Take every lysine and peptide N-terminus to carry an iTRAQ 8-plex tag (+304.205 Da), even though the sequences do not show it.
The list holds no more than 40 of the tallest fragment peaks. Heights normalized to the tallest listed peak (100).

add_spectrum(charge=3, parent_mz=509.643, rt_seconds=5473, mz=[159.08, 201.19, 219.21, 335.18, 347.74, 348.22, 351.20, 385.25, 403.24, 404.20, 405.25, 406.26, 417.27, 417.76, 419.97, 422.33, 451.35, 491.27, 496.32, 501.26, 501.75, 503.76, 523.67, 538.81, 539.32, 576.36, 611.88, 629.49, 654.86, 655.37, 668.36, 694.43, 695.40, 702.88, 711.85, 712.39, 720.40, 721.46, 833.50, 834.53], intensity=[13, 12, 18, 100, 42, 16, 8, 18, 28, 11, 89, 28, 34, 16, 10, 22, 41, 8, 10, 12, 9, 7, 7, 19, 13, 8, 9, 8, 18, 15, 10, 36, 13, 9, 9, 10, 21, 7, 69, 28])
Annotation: 451.35 y1 | 694.43 y3 | 347.74 y3 2+ | 720.40 b5 | 833.50 b6 | 417.27 b6 2+ | 538.81 b8 2+ | 491.27 y2-NH3 | 501.26 b7-H2O 2+ | 503.76 precursor-H2O 3+ | 159.08 immonium W | 695.40 y3 iso1 | 721.46 b5 iso1 | 834.53 b6 iso1
Call: ATVSGLWGK
Probability correct: 95%
Runners-up: nothing close
Modified residues: only the fixed ones | Monoisotopic mass: 1525.9078 Da | Matched intensity: 41% | Bond coverage: 3 of 8 | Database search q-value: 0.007 | Organism: Rattus norvegicus | Residues whose order the peaks leave open: A1-G5, W7-G8

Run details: Sample from Rattus norvegicus. Sample details: strain: Sprague Dawley; material: primary neonatal cardiomyocytes; treatment: anti-Flag immunoprecipitation; medium: DMEM/F12 with 10% fetal bovine serum; mixed conditions: 3 Flag-MEF2A transfected and 3 non-transfected control IPs. Digestion: trypsin. Instrument used: Orbitrap Fusion. Fragmentation used: CID. Fragment m/z values are accurate only to about 0.5.